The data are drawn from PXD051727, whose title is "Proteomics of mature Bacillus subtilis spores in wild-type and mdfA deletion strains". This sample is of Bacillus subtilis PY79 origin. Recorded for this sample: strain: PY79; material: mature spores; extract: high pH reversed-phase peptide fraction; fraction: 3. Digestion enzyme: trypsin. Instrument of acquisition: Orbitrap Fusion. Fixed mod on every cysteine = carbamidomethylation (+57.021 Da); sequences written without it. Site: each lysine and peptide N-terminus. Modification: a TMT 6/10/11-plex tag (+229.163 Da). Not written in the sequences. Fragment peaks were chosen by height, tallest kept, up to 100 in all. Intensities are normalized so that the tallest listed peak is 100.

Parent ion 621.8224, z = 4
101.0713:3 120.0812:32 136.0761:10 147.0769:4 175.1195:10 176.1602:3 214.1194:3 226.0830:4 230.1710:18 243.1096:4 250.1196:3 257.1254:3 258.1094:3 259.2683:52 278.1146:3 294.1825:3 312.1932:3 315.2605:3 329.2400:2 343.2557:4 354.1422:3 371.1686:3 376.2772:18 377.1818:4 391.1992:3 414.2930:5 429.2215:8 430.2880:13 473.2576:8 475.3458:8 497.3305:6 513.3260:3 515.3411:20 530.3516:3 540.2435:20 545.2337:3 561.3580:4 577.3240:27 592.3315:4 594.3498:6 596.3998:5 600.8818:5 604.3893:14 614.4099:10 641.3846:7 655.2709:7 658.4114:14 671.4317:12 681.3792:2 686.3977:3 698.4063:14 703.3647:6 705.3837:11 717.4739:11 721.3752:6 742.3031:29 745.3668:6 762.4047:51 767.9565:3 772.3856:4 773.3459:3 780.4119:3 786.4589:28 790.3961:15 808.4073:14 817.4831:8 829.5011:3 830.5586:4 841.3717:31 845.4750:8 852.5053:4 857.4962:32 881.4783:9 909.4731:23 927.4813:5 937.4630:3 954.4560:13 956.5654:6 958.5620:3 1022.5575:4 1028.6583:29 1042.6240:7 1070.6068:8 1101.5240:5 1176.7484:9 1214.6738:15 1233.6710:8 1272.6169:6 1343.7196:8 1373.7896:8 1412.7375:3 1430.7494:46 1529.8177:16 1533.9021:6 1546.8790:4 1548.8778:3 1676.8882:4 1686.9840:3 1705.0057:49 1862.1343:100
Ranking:
  GEGFTSFVSEGDRVEPGQK (prob. 0.99)
PTMs: only the fixed ones
Monoisotopic mass: 2483.2698 Da
Precursor error: -3.7 ppm
Bond coverage: 11 of 18
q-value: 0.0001
Protein: PTS system glucose-specific EIICBA component (ptsG, P20166)
Protein positions: 630-648
Order not shown by the fragments: G1-G3, F4-T5, G11-D12, R13-E15, G17-Q18
Ion assignments:
imm. Q: 101.07
imm. F: 120.08
tag ion: 230.17
y1: 376.28
b3: 473.26
y3: 561.36
y4-NH3: 641.38
y4: 658.41
b5-H2O: 703.36
b5: 721.38
a6: 780.41
b6-H2O: 790.40
b6: 808.41
b7-H2O: 937.46
y7: 1042.62
y9: 1214.67
y10: 1343.72
y11-H2O: 1412.74
y11: 1430.75
y12: 1529.82
y13: 1676.89